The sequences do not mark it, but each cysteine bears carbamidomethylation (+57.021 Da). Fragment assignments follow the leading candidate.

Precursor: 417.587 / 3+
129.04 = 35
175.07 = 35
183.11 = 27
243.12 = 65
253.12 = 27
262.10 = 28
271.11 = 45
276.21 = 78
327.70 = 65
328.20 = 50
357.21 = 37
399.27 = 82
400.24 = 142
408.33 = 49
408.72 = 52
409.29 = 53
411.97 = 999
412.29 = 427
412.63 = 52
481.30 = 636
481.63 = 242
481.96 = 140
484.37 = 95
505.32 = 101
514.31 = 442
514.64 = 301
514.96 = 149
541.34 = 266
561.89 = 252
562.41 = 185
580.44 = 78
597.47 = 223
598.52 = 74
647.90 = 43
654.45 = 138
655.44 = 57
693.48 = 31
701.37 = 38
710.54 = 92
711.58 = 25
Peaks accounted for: 271.11 [y5 2+] | 327.70 [y6 2+] | 411.97 [precursor-H2O 3+] | 412.29 [y4] | 484.37 [b4 or b9 2+] | 505.32 [y9 2+] | 541.34 [y5] | 561.89 [y10 2+] | 580.44 [b5-NH3] | 597.47 [b5] | 598.52 [b5 iso1] | 654.45 [y6] | 655.44 [y6 iso1] | 693.48 [b6-NH3] | 710.54 [b6] | 711.58 [b6 iso1]
Proposed peptide: KLEIILEGAHK
ID confidence: high
Other candidates: none
Matched intensity: 50% | Protein match: Transcriptional regulator (BAE27_01555, A0A1E7YQX1) | Position in protein: 11-21 | Taxon: Acidithiobacillus caldus | Stretches of unproven order: E3-I5, G8-K11

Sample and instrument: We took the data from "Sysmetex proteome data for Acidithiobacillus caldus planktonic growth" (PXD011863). Species: Acidithiobacillus caldus. Experimental condition: material: planktonic cells. Proteolytic enzyme: trypsin. The spectra were recorded on LTQ Orbitrap Elite. The fragment scans are low resolution (about ±0.5 m/z).